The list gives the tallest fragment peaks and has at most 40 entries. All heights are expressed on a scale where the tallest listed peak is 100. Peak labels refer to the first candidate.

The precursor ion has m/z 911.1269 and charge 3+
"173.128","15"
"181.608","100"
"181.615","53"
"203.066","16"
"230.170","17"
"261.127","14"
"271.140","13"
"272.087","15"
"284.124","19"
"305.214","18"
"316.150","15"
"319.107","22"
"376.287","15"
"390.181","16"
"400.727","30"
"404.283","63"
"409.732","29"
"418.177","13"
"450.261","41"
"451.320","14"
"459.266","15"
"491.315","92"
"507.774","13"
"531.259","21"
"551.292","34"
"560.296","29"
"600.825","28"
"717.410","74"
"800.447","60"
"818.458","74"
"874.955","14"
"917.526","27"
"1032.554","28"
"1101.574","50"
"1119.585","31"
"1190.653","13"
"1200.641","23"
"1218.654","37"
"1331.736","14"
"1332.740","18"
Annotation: b1 = 404.283, b2 = 491.315, b4 = 717.410, b5 = 818.458, b6 = 917.526, b7 = 1032.554, b8 = 1119.585, b9 = 1218.654, b10 = 1331.736, b5-H2O = 800.447, b8-H2O = 1101.574, b9-H2O = 1200.641, a1 = 376.287, a9 = 1190.653, int DS = 203.066, int IM[Oxidation] = 261.127, int GNV = 271.140, int TVD = 316.150, int M[Oxidation]GN = 319.107, int M[Oxidation]GNV = 418.177, whole tag = 305.214, b10 13C = 1332.740
Rank 1: [TMTpro]-VSPETVDSVIM[Oxidation]GNVLQSSSDAIY (high)
Mass error: -0.2 ppm
Backbone bonds with an ion: 9 of 22
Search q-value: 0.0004
Termini: one end was not made by the enzyme

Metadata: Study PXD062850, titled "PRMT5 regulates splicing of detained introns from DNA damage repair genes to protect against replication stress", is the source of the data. The specimen is from Homo sapiens. Enzyme used for proteolysis: trypsin. Tandem mass spectra were obtained on Orbitrap Eclipse by means of HCD fragmentation.